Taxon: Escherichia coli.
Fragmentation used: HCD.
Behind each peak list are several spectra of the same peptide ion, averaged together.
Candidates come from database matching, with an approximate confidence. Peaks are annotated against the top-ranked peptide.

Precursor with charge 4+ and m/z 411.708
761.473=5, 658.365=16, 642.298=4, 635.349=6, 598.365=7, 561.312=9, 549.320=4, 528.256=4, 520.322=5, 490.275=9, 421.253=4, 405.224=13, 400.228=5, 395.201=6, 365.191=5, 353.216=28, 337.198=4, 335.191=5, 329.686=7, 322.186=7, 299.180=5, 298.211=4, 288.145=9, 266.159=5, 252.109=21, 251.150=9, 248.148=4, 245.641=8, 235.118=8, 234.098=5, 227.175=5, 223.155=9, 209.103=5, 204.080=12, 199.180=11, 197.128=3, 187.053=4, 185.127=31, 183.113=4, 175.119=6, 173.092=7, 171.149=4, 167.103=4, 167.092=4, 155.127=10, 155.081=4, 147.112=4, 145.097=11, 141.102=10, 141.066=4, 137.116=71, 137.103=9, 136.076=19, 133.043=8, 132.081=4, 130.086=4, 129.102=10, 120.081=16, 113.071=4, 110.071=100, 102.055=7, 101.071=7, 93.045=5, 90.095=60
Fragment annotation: 185.127 [y1], 353.216 [y3], 490.275 [y4], 245.641 [y4++], 561.312 [y5], 658.365 [y6], 329.686 [y6++], 252.109 [b3], 365.191 [b4], 528.256 [b5], 642.298 [b6], 234.098 [b3-H2O], 337.198 [a4], 110.071 [imm H], 133.043 [imm C(cam)], 136.076 [imm Y]
Matches:
- GGHIYNIC(+57.02)APAHPAR(+10.01), probability 99%
Modified residues: carbamidomethylation on C8 and a heavy SILAC label on R15
Calculated mass: 1642.8026 Da
Backbone bonds with an ion: 9 of 14
Protein: Protein YeeZ (yeeZ, P0AD12)
Location: 206-220
Organism: Escherichia coli